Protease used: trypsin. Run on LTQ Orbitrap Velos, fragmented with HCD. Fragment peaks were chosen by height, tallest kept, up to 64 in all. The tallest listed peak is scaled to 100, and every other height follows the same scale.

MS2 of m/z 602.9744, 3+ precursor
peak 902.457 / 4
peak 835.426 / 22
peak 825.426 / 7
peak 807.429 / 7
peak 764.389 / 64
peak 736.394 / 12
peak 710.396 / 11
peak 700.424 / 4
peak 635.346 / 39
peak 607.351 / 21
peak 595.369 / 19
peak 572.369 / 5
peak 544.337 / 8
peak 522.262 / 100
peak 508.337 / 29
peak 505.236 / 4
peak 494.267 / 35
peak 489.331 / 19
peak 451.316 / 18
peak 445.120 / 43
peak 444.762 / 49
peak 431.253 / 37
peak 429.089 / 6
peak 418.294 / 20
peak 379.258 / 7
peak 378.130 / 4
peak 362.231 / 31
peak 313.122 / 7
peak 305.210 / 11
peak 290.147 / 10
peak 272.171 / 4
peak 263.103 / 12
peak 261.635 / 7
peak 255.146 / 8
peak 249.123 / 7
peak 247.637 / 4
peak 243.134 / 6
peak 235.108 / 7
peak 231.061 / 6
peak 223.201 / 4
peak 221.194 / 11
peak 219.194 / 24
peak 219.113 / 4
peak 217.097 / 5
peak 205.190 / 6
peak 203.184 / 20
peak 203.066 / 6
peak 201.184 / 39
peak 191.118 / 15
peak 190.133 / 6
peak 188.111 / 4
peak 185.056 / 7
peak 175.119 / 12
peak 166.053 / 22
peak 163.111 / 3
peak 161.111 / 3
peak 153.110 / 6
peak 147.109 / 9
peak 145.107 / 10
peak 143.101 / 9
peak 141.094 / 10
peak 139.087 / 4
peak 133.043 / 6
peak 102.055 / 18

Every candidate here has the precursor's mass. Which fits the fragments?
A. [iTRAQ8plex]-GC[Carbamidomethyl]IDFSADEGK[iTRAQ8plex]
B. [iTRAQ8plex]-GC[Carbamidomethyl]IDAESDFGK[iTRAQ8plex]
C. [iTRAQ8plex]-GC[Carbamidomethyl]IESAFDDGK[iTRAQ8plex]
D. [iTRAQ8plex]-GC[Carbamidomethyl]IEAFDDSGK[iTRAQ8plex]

D
How many b and y ions match? 5 for A, 5 for B, 6 for C and 10 for D.

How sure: very strong, 99%
Peak labels: 102.055 immonium E, 133.043 immonium C(cam), 185.056 internal DS-H2O, 191.118 internal AF-CO, 203.066 internal DS, 219.113 internal AF, 231.061 internal DD, 235.108 internal FD-CO, 243.134 internal IE, 263.103 internal FD, 305.210 whole tag, 362.231 b1, 378.130 internal FDD, 451.316 y1, 494.267 a2, 508.337 y2, 522.262 b2, 595.369 y3, 607.351 a3, 635.346 b3, 710.396 y4, 736.394 a4, 764.389 b4, 807.429 a5, 825.426 y5, 835.426 b5